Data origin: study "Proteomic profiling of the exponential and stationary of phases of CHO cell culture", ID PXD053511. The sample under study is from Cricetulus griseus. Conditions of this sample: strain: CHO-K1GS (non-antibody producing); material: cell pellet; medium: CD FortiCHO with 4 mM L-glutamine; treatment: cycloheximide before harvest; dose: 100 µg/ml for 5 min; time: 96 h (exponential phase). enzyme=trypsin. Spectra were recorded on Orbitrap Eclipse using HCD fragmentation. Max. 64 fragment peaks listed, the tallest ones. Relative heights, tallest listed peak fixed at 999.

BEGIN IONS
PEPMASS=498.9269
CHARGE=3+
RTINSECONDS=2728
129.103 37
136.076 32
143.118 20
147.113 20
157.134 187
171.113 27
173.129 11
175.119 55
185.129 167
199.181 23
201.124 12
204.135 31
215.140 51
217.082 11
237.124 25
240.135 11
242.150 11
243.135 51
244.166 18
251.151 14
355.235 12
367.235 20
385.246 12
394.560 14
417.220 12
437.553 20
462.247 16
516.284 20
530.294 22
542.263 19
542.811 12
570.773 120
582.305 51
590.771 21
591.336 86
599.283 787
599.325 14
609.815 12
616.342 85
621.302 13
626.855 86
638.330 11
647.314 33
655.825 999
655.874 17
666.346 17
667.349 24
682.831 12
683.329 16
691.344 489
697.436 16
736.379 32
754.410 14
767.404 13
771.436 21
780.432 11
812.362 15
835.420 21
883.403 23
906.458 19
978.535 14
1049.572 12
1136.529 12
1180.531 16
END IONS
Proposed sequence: LALGGC(+57.02)ANRPFYR
Match confidence: secure, 99%
Alternatives: n/a
Modifications: carbamidomethylation on C6
Mass error: +1.8 ppm
Intensity explained: 76%
Cleavages seen: 8 of 12
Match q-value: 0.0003
From protein: Small ribosomal subunit protein bS16m (Mrps16, A0A9J7J7N2)
Organism: Cricetulus griseus
Residues whose order the peaks leave open: A7-R9, P10-Y12
Interpreted peaks: 136.076 imm(Y), 143.118 int. LG-CO, 157.134 a2, 171.113 int. LG, 175.119 y1, 185.129 b2, 242.150 int. ALG, 355.235 b4, 437.553 y11 3+, 462.247 y7 2+, 542.263 y8 2+, 570.773 y9 2+, 582.305 y4, 590.771 y10-NH3 2+, 599.283 y10 2+, 647.314 y11-NH3 2+, 655.825 y11 2+, 682.831 y12-NH3 2+, 683.329 y12-NH3 2+ M+1, 691.344 y12 2+, 835.420 y6-NH3, 906.458 y7-NH3, 1180.531 y10-NH3